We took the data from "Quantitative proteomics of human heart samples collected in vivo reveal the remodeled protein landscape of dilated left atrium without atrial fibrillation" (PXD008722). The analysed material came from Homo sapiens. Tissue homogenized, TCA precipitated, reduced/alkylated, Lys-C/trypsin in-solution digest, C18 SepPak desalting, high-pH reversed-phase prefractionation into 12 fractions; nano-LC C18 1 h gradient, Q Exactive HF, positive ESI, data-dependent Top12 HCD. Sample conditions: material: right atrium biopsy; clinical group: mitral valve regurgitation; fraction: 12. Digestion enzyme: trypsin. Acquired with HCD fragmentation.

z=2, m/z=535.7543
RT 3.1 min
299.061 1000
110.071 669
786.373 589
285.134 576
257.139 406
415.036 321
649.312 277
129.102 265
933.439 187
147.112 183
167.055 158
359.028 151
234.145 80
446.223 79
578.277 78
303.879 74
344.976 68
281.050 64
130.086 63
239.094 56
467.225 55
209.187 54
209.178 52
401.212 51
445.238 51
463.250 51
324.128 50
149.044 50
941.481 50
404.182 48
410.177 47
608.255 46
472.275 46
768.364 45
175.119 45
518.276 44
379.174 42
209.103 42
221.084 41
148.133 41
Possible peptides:
1) HFHAN(deam)QTSK: 0.99
Chemical formula: C46H67N15O15; Error: -0.1 ppm; Intensity explained: 62%; Cleavages seen: 7 of 8; Measured neutral mass: 1069.494 Da; Stretches of unproven order: Q6-T7
Ions assigned: 110.071 [imm(H)]; 129.102 [y1-H2O]; 130.086 [y1-NH3]; 147.112 [y1]; 209.103 [int(HA)]; 234.145 [y2]; 257.139 [a2]; 285.134 [b2]; 324.128 [int(HAN(deam))]; 404.182 [b3-H2O]; 410.177 [b7-H2O(2+)]; 445.238 [y4-H2O]; 446.223 [y4-NH3]; 463.250 [y4]; 467.225 [y8(2+)]; 578.277 [y5]; 608.255 [b5]; 649.312 [y6]; 768.364 [y7-H2O]; 786.373 [y7]; 933.439 [y8]